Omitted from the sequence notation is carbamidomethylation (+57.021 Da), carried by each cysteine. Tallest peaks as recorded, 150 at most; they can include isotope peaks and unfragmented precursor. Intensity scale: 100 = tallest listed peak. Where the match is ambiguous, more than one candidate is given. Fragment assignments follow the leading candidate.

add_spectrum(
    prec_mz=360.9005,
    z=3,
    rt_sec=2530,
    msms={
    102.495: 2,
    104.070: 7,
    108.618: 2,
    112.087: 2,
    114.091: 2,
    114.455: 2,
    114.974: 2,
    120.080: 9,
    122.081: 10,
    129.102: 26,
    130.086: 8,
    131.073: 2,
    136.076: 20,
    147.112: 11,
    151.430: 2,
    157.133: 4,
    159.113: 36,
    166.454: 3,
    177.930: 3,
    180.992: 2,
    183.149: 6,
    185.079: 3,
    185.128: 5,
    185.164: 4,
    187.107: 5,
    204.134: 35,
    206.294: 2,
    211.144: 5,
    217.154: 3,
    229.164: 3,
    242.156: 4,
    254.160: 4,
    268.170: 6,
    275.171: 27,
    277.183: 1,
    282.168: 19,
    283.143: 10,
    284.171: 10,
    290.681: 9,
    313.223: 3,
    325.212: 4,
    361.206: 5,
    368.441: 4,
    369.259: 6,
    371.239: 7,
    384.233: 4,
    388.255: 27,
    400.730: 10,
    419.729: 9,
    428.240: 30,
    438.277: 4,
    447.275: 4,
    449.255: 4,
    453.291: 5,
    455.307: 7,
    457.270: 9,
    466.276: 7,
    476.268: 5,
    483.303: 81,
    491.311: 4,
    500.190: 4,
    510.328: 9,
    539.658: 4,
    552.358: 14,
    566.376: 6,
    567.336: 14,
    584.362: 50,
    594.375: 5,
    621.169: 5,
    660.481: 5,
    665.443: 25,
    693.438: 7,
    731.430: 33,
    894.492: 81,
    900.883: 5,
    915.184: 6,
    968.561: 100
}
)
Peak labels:
147.112,y1 +K
204.134,y2 +G
275.171,y3 +A
388.255,y4 +I
491.311,y9(2+)
369.259,b3 +VLR
483.303,b4 +N
242.156,b4(2+)
290.681,b5(2+) +P
693.438,b6 +L
129.102,y1-18
130.086,y1-17
187.107,y2-17
466.276,b4-17
282.168,b5-17(2+)
185.164,a2
455.307,a4
665.443,a6
384.233,LRN internal
112.087,Imm-R-17
Suggested sequence: VLRNPLIAGK 0.99
Modified residues: none | Formula: C49H89N15O12 | Bonds covered: 8 of 9 | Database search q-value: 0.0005 | Protein match: Small nuclear ribonucleoprotein Sm D2 (SNRPD2, P62316) | Observed mass: 1079.680 Da

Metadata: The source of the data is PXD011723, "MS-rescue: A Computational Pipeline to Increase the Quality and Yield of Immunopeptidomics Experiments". Source species: Homo sapiens. The sample: strain: Jurkat; material: cells; health: T-cell acute lymphoblastic leukemia; treatment: lysis with sodium deoxycholate; dose: 0.25% (w/v); extract: HLA class I immunoprecipitation (W6/32); fraction: pooled odd fractions. Digestion: none; peptides measured without protease treatment. Note that the instrument was Orbitrap Fusion Lumos.